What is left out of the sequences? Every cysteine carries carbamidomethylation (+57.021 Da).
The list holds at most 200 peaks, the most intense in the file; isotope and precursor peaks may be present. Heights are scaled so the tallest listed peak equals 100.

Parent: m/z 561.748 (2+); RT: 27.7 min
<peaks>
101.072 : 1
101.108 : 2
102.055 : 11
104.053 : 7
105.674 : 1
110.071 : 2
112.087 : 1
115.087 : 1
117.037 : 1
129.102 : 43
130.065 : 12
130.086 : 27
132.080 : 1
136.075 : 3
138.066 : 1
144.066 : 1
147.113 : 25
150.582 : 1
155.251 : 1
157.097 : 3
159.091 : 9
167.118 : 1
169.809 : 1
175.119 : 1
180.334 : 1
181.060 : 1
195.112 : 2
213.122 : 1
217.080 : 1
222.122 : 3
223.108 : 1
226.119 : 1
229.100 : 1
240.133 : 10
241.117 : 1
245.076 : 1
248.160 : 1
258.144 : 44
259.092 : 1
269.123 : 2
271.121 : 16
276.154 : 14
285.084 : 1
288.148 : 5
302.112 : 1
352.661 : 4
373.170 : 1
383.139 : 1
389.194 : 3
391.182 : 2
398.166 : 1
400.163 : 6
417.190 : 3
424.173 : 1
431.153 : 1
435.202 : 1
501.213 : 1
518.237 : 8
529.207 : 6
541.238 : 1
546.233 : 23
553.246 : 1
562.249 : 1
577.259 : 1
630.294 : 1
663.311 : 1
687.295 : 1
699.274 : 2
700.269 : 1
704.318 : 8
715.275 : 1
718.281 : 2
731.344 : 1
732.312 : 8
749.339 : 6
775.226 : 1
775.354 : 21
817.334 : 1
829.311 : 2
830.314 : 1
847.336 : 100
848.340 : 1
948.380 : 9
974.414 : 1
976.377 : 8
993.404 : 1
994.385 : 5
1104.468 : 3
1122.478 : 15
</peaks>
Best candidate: MREEWDEK [0.99]
Modified residues: none
Molecular formula: C47H71N13O17S
Neutral mass: 1121.481 Da
Labelled peaks:
147.113 → y1
276.154 → y2
391.182 → y3
577.259 → y4
288.148 → b2
417.190 → b3
546.233 → b4
732.312 → b5
847.336 → b6
424.173 → b6²⁺
976.377 → b7
129.102 → y1-H2O
130.086 → y1-NH3
258.144 → y2-H2O
373.170 → y3-H2O
817.334 → y6-H2O
974.414 → y7-NH3
271.121 → b2-NH3
400.163 → b3-NH3
529.207 → b4-NH3
389.194 → a3
518.237 → a4
704.318 → a5
948.380 → a7
1122.478 → parent
217.080 → DE-CO internal
245.076 → DE internal
259.092 → EE internal
302.112 → WD internal
431.153 → EWD internal
101.108 → imm. K
102.055 → imm. E
104.053 → imm. M
112.087 → imm. R-NH3
159.091 → imm. W
848.340 → b6 13C

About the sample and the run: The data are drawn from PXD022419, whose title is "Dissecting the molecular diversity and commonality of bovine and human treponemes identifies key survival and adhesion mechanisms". Sample details: material: cell pellet. Digestion enzyme: trypsin. Tandem mass spectra were obtained on Q Exactive.